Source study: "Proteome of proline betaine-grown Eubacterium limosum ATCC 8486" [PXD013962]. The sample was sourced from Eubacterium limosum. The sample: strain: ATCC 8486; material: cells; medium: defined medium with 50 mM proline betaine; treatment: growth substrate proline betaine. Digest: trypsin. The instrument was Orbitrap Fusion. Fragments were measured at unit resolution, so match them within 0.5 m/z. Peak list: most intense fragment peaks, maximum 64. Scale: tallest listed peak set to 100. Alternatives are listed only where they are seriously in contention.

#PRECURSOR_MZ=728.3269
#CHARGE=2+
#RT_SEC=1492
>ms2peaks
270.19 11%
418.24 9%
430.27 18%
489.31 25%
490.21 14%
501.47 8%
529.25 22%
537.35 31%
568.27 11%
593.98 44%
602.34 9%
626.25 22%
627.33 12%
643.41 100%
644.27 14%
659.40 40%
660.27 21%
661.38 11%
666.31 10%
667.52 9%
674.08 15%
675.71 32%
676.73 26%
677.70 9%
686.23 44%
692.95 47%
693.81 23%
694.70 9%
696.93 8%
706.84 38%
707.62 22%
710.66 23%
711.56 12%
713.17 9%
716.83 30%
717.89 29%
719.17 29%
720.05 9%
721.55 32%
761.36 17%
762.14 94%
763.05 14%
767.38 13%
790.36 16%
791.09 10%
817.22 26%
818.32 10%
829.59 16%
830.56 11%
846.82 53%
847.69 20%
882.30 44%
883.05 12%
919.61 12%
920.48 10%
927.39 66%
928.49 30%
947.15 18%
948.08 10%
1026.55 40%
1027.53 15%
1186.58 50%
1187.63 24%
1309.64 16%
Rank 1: VAVC[Carbamidomethyl]VC[Carbamidomethyl]TEC[Carbamidomethyl]VMK (99%)
Modifications: carbamidomethylation on C4, carbamidomethylation on C6 and carbamidomethylation on C9
Formula: C58H102N16O19S4
Precursor mass error: +0.2 ppm
Explained intensity: 34%
Organism: Eubacterium limosum
Explained peaks: 643.41 -> y10^2, 927.39 -> y7, 1186.58 -> y9, 593.98 -> y9^2, 1026.55 -> y8, 537.35 -> y4, 928.49 -> y7 isotope, 1187.63 -> y9 isotope, 529.25 -> b5, 430.27 -> b4, 1309.64 -> b11, 790.36 -> b7, 1027.53 -> y8 isotope, 767.38 -> y6, 919.61 -> b8, 270.19 -> b3, 666.31 -> y5, 501.47 -> a5